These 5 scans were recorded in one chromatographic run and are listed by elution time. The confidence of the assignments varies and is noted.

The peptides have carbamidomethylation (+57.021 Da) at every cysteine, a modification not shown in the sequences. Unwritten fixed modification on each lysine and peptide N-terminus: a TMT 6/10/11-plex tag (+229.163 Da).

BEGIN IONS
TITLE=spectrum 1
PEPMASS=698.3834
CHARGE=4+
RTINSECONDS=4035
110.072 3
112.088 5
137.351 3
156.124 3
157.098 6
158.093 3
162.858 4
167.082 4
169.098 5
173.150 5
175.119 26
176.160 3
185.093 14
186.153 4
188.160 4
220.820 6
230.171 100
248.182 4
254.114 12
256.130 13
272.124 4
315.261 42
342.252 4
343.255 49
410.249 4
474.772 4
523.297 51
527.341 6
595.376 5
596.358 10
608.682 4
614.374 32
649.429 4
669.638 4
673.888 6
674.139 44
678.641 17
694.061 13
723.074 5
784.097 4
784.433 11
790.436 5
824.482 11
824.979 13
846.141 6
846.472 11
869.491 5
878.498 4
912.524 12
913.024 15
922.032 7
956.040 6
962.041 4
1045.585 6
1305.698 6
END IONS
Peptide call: LPSSPASPS(ph)PKGTPEKASER
Confidence: 45%
Lower-ranked matches: LPSSPASPSPKGT(ph)PEKASER (40%)
The doubt is over which residue is modified.
Neutral mass: 2789.504 Da
Marked peaks, taking the likeliest candidate: 112.088 [R-NH3 immonium]; 157.098 [int(PS-CO)]; 158.093 [y1-NH3]; 167.082 [int(PS-H2O)]; 169.098 [int(PA)]; 175.119 [y1]; 185.093 [int(PS)]; 230.171 [intact tag]; 254.114 [int(PSS-H2O)]; 256.130 [int(SPA)]; 272.124 [int(PSS)]; 315.261 [a1]; 343.255 [b1]; 410.249 [y5++]; 474.772 [y6++]; 523.297 [y7++]; 527.341 [b3]; 596.358 [b4-H2O]; 614.374 [b4]; 673.888 [precursor-H3PO4++++]; 824.482 [b13-H3PO4++]; 824.979 [b13-H3PO4++ 13C]; 869.491 [b7]; 912.524 [y13-H3PO4++]; 913.024 [y13-H3PO4++ 13C]; 956.040 [y14-H3PO4++]; 1045.585 [y7]

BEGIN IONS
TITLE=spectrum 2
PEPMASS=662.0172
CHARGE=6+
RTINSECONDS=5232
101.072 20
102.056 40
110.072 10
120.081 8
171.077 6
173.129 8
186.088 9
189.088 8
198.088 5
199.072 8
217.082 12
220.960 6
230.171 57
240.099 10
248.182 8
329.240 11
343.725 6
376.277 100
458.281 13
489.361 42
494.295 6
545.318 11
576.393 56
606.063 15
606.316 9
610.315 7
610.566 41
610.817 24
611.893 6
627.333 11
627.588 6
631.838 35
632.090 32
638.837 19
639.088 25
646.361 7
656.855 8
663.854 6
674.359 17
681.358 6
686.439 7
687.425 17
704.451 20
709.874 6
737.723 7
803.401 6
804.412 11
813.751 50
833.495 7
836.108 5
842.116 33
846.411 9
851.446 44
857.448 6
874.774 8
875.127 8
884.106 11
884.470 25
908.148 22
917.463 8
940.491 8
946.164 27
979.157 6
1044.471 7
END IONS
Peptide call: VESEES(ph)GDEEGKKHGGGGIVANLSEQSLK
Confidence: 85%
Lower-ranked matches: another sequence or form (15%)
Mods: phosphorylation on S6
Formula: C154[13C]16H281N40[15N]4O61P
Error: +5.1 ppm
Neutral mass: 3966.060 Da
Marked peaks: 101.072 [Q immonium]; 102.056 [E immonium]; 110.072 [H immonium]; 230.171 [intact tag]; 329.240 [b1]; 343.725 [y4-H2O++]; 376.277 [y1]; 458.281 [b2]; 489.361 [y2]; 545.318 [b3]; 576.393 [y3]; 646.361 [a4]; 674.359 [b4]; 686.439 [y4-H2O]; 687.425 [y4-NH3]; 704.451 [y4]; 803.401 [b5]; 833.495 [y5]; 846.411 [b18+++]; 884.106 [b19+++]; 1044.471 [b8-H3PO4]

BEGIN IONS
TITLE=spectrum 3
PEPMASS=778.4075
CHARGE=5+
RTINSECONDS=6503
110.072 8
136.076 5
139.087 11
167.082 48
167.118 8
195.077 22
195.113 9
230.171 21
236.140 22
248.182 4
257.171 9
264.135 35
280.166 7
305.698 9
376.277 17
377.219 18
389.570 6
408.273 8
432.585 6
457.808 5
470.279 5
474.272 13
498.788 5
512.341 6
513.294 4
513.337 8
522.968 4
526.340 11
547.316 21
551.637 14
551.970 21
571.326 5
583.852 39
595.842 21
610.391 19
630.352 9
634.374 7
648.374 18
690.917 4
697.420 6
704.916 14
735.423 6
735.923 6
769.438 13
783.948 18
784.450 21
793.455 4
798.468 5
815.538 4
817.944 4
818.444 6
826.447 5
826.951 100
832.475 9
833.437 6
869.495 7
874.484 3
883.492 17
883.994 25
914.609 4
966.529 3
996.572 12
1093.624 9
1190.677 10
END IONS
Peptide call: VKEVHDELEDLPS(ph)PPPPLS(ph)PPPTTSPHK
Confidence: 99%
Mods: phosphorylation on S13 and phosphorylation on S19
Formula: C161[13C]12H276N37[15N]3O56P2
Error: +6.3 ppm
Neutral mass: 3887.001 Da
Marked peaks: 110.072 [H immonium]; 167.118 [int(PP-CO)]; 195.113 [int(PP)]; 230.171 [intact tag]; 257.171 [y2++]; 305.698 [y3++]; 376.277 [y1]; 389.570 [b6+++]; 408.273 [b3++]; 432.585 [b7+++]; 457.808 [b4++]; 470.279 [b8+++]; 498.788 [y7++]; 513.294 [b9+++]; 513.337 [y2]; 526.340 [b5++]; 547.316 [y8++]; 551.637 [b10+++]; 551.970 [b10+++ 13C]; 583.852 [b6++]; 595.842 [y9++]; 610.391 [y3]; 630.352 [y10-H3PO4++]; 648.374 [b7++]; 697.420 [y4]; 704.916 [b8++]; 735.423 [y12-H3PO4++]; 735.923 [y12-H3PO4++ 13C]; 769.438 [b9++]; 783.948 [y13-H3PO4++]; 784.450 [y13-H3PO4++ 13C]; 798.468 [y5]; 815.538 [b3]; 817.944 [b10-H2O++]; 818.444 [b10-NH3++]; 826.951 [b10++]; 832.475 [y14-H3PO4++]; 874.484 [b11-H2O++]; 883.492 [b11++]; 883.994 [b11++ 13C]; 914.609 [b4]; 966.529 [b13-H3PO4++]; 996.572 [y7]; 1093.624 [y8]; 1190.677 [y9]

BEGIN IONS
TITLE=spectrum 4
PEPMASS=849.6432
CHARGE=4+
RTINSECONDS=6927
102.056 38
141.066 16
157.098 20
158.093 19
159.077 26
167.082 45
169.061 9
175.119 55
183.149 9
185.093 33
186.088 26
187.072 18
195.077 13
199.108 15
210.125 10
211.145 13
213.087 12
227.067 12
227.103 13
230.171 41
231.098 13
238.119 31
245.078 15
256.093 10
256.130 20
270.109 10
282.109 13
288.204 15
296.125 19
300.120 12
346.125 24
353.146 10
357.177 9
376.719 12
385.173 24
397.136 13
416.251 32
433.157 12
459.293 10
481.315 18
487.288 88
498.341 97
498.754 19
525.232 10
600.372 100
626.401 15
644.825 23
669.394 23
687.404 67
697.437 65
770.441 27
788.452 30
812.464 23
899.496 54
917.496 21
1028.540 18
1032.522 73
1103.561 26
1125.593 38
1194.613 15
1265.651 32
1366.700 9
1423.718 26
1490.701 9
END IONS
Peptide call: WALSTEDANASDPSAEGTAS(ph)PESDAQPLIR
Confidence: 99%
Mods: phosphorylation on S20
Formula: C137[13C]4H221N37[15N]O57P
Error: +0.9 ppm
Neutral mass: 3394.544 Da
Marked peaks: 102.056 [E immonium]; 141.066 [int(AS-H2O)]; 157.098 [int(PS-CO)]; 158.093 [y1-NH3]; 159.077 [int(AS)]; 167.082 [int(PS-H2O)]; 175.119 [y1]; 183.149 [int(PL-CO)]; 185.093 [int(PS)]; 186.088 [int(AN)]; 187.072 [int(DA)]; 199.108 [int(PE-CO)]; 211.145 [int(PL)]; 213.087 [int(DP)]; 227.067 [int(ED-H2O)]; 227.103 [int(PE)]; 230.171 [intact tag]; 231.098 [int(TE)]; 238.119 [int(PSA-H2O)]; 245.078 [int(ED)]; 256.130 [int(PSA)]; 282.109 [int(SDP-H2O)]; 288.204 [y2]; 300.120 [int(SDP)]; 346.125 [int(TED)]; 385.173 [int(PSAE)]; 416.251 [b1]; 433.157 [int(STED)]; 459.293 [a2]; 481.315 [y4-NH3]; 487.288 [b2]; 498.341 [y4]; 600.372 [b3]; 626.401 [y5]; 669.394 [b4-H2O]; 687.404 [b4]; 697.437 [y6]; 770.441 [b5-H2O]; 788.452 [b5]; 812.464 [y7]; 899.496 [y8]; 917.496 [b6]; 1028.540 [y9]; 1032.522 [b7]; 1103.561 [b8]; 1125.593 [y10]; 1194.613 [y11-H3PO4]; 1265.651 [y12-H3PO4]; 1366.700 [y13-H3PO4]; 1423.718 [y14-H3PO4]; 1490.701 [b12]

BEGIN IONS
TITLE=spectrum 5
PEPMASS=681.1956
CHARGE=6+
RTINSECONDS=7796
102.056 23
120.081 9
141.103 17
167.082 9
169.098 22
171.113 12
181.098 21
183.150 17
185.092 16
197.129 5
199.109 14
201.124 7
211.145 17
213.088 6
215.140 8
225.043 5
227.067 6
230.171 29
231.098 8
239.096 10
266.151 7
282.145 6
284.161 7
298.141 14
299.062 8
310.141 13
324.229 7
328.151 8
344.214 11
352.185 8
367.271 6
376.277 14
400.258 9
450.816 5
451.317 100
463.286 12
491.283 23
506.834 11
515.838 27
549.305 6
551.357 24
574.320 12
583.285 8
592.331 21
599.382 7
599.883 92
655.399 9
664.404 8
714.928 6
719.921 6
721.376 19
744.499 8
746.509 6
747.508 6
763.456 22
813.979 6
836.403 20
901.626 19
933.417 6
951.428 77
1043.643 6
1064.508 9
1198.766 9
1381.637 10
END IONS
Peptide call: GGFTEDDLTTDPLLSTS(ph)PSVITPTEPAEPAKK
Confidence: 55%
Lower-ranked matches: GGFTEDDLTTDPLLS(ph)TSPSVITPTEPAEPAKK (15%); GGFTEDDLTTDPLLSTSPS(ph)VITPTEPAEPAKK (15%); GGFTEDDLTTDPLLST(ph)SPSVITPTEPAEPAKK (10%)
The doubt is over which residue is modified.
Neutral mass: 4081.130 Da
Marked peaks, taking the likeliest candidate: 102.056 [E immonium]; 120.081 [F immonium]; 141.103 [int(PA-CO)]; 167.082 [int(PS-H2O)]; 169.098 [int(PA)]; 171.113 [int(TP-CO)]; 181.098 [int(TP-H2O)]; 183.150 [int(PL-CO)]; 185.092 [int(PS)]; 197.129 [int(LT-H2O)]; 199.109 [int(TP)]; 201.124 [int(LS)]; 211.145 [int(PL)]; 213.088 [int(DP)]; 215.140 [int(LT)]; 230.171 [intact tag]; 231.098 [int(TE)]; 266.151 [int(PSV-H2O)]; 284.161 [int(PSV)]; 298.141 [int(EPA)]; 310.141 [int(PTE-H2O)]; 324.229 [int(PLL)]; 328.151 [int(PTE)]; 344.214 [b2]; 367.271 [y2++]; 376.277 [y1]; 400.258 [y7+++]; 451.317 [y4++]; 463.286 [a3]; 491.283 [b3]; 506.834 [y5-H2O++]; 515.838 [y5++]; 551.357 [y6++]; 574.320 [b4-H2O]; 592.331 [b4]; 599.883 [y7++]; 655.399 [y8-H2O++]; 664.404 [y8++]; 714.928 [y9++]; 721.376 [b5]; 763.456 [y10++]; 813.979 [y11++]; 836.403 [b6]; 901.626 [y4]; 933.417 [b7-H2O]; 951.428 [b7]; 1064.508 [b8]; 1198.766 [y7]; 1381.637 [b11]

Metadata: Source species: Mus musculus. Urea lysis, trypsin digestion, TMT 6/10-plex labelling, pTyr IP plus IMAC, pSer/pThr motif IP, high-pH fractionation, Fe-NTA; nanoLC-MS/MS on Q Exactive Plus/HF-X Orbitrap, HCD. The sample: method: TMT labelled, phosphopeptide enrichment, LC-MS/MS. Peptides were generated by digestion with trypsin. For these spectra the fragmentation method was HCD.